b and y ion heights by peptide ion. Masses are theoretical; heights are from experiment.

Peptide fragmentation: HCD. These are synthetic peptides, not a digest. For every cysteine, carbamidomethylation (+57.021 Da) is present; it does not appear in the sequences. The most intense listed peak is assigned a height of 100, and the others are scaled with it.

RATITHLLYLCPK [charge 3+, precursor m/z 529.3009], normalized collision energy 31
147.113	7	y1
244.166	41	y2
272.166	1	b5++
340.696	100	b6++
397.238	52	b7++
404.196	25	y3
442.277	9	b4
453.780	32	b8++
517.280	13	y4
522.289	8	y8++
535.311	27	b9++
543.325	61	b5
572.813	1	y9++
591.853	6	b10++
671.869	1	b11++
793.428	70	y6
906.512	30	y7
1043.571	3	y8
1069.615	1	b9

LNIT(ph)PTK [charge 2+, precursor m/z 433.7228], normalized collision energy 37
147.113	59	y1
228.134	70	b2
248.160	21	y2
341.218	12	b3
345.213	100	y3
753.354	9	y6

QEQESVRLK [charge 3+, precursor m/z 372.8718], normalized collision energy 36
147.113	100	y1
258.108	17	b2
258.187	7	y4++
260.197	11	y2
301.703	14	y5++
416.298	82	y3
515.366	41	y4
602.398	83	y5
731.441	24	y6

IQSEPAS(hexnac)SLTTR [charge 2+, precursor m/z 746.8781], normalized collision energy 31
175.119	1	y1
242.150	60	b2
276.167	1	y2
329.182	12	b3
458.225	8	b4
518.269	2	y8++
867.442	10	y6
938.479	2	y7
1035.532	100	y8
1164.574	8	y9
1251.606	67	y10

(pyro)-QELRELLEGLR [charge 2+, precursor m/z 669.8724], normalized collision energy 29
175.119	39	y1
345.224	79	y3
474.267	15	y4
510.267	14	b4
549.835	100	y9++
587.351	14	y5
639.310	8	b5
700.435	22	y6
752.394	9	b6
829.478	22	y7
865.478	19	b7
994.520	71	b8
1051.542	21	b9
1164.626	33	b10

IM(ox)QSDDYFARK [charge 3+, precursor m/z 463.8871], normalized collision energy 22
261.127	15	b2
261.163	6	y4++
342.695	25	y5++
374.251	15	y3
389.185	4	b3
400.208	10	y6++
501.238	15	y8++
521.319	23	y4
565.267	73	y9++
591.244	4	b5
638.785	100	y10++
684.383	6	y5
706.271	19	b6
799.410	2	y6
869.335	4	b7
914.437	2	y7
1001.469	4	y8

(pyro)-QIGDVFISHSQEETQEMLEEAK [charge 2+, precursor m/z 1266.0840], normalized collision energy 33
147.113	15	y1
218.150	31	y2
225.123	4	b2
282.145	2	b3
347.193	20	y3
397.172	75	b4
476.235	29	y4
496.240	100	b5
589.319	26	y5
598.291	2	b11++
643.309	42	b6
662.812	2	b12++
720.360	18	y6
727.333	3	b13++
756.393	10	b7
777.857	5	b14++
843.425	5	b8
844.875	12	y14++
849.402	9	y7
888.391	14	y15++
906.408	13	b16++
944.933	5	y16++
971.928	2	b17++
977.461	8	y8
980.484	8	b9
1018.467	7	y17++
1067.516	9	b10
1068.002	8	y18++
1078.509	12	y9
1195.574	8	b11
1207.551	9	y10
1324.617	11	b12
1336.594	8	y11
1453.659	18	b13
1464.652	7	y12
1551.684	20	y13
1554.707	6	b14
1682.766	5	b15
1688.743	7	y14
1775.775	17	y15
1811.808	8	b16
1888.859	5	y16
1942.849	6	b17

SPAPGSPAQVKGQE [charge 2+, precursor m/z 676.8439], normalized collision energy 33
148.060	4	y1
185.092	76	b2
256.129	60	b3
276.119	3	y2
333.140	5	y3
353.182	4	b4
410.203	9	b5
428.730	14	y8++
461.235	35	y4
472.246	5	y9++
497.235	9	b6
549.283	100	y11++
560.304	15	y5
584.801	14	y12++
603.317	2	b13++
633.328	5	y13++
665.325	2	b8
688.362	7	y6
759.400	5	y7
793.384	3	b9
856.452	38	y8
892.452	5	b10
943.484	6	y9
1000.506	11	y10
1020.547	1	b11
1097.559	46	y11
1168.596	10	y12

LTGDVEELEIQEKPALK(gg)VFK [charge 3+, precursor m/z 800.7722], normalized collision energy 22
215.139	23	b2
387.187	8	b4
486.256	7	b5
522.832	2	y8++
587.353	1	y9++
615.298	2	b6
707.924	5	y11++
772.446	6	y12++
791.404	5	b14++
828.988	7	y13++
893.509	14	y14++
958.030	41	y15++
986.468	2	b9
1007.565	17	y16++
1065.078	9	y17++
1093.589	100	y18++
1099.552	2	b10
1144.113	31	y19++